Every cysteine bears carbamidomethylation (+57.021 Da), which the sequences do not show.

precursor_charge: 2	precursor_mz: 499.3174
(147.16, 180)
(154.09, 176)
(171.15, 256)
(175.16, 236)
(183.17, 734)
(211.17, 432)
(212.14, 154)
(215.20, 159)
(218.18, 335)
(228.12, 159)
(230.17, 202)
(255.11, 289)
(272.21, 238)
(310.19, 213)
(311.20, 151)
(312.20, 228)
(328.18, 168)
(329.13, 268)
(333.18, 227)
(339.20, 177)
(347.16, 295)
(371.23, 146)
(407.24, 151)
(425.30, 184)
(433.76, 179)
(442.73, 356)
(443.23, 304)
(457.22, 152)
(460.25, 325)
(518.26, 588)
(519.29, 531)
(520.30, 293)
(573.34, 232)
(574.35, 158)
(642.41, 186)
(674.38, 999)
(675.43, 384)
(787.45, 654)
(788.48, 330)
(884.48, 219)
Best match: LPLTLIEAK
Confidence: 0.99
Mods: none | Molecular formula: C47H84N10O13 | Calculated monoisotopic mass: 996.6219 Da | Mass error: -1.7 ppm | Bond coverage: 8 of 8 | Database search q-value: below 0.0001 | Precursor neutral mass: 996.620 Da | Residues the ladder does not order: none
Fragment annotation:
147.16 → y1
183.17 → a2
211.17 → b2
218.18 → y2
329.13 → y3-H2O
347.16 → y3
407.24 → b4-H2O
425.30 → b4
442.73 → y8++
460.25 → y4
573.34 → y5
674.38 → y6
675.43 → y6 13C
787.45 → y7
788.48 → y7 13C
884.48 → y8

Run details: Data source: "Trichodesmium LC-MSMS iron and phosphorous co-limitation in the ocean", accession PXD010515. The origin of the sample is Trichodesmium erythraeum IMS101. Protein digestion was performed with trypsin. Data were collected on Orbitrap Fusion. Low-resolution MS/MS; allow 0.5 m/z on fragment masses.